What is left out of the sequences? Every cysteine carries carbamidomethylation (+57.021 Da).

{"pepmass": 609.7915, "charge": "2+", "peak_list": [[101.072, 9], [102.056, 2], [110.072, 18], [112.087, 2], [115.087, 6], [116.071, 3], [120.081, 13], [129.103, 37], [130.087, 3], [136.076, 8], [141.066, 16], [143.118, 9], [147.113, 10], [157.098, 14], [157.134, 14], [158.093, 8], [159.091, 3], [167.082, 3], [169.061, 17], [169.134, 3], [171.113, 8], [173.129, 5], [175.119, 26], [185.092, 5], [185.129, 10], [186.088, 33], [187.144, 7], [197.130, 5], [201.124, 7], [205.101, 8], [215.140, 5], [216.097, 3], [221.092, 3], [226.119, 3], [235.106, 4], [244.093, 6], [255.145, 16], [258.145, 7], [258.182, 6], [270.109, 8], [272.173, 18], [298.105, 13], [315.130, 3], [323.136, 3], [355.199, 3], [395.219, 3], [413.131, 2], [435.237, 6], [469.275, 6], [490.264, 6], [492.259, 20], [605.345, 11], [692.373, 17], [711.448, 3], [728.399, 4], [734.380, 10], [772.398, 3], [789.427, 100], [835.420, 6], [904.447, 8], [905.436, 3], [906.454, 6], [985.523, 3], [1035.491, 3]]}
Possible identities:
1. ANEDPSLGYPR (very high)
Modified residues: none | Chemical formula: C52H79N15O19 | Calculated monoisotopic mass: 1217.5677 Da | Precursor mass error: +0.6 ppm | Cleavages seen: 9 of 10 | Precursor neutral mass: 1217.568 Da
Interpreted peaks: imm E (102.06), imm R-NH3 (112.09), imm Y (136.08), int LG-CO (143.12), int PS-CO (157.10), a2 (158.09), int PS-H2O (167.08), b2-NH3 (169.06), int LG (171.11), int SL-CO (173.13), y1 (175.12), int PS (185.09), b2 (186.09), int SL (201.12), int NE-CO (216.10), int GY (221.09), int NE (244.09), y2-NH3 (255.15), int SLG (258.15), y2 (272.17), b3-NH3 (298.11), b3 (315.13), int PSLG (355.20), y7²⁺ (395.22), b4-NH3 (413.13), y3 (435.24), y4 (492.26), y5 (605.35), y6 (692.37), y7-NH3 (772.40), y7 (789.43), y8 (904.45)

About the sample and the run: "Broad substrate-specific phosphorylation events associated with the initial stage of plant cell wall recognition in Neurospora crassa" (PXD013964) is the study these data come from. Sample species: Neurospora crassa. The sample: strain: FGSC 2489; genotype: wild type; medium: Vogel's salts, pre-grown on 2% sucrose; treatment: D-xylose; dose: 2 mM; time: 2 minute. Digestion of the proteins employed trypsin. Recorded on Q Exactive.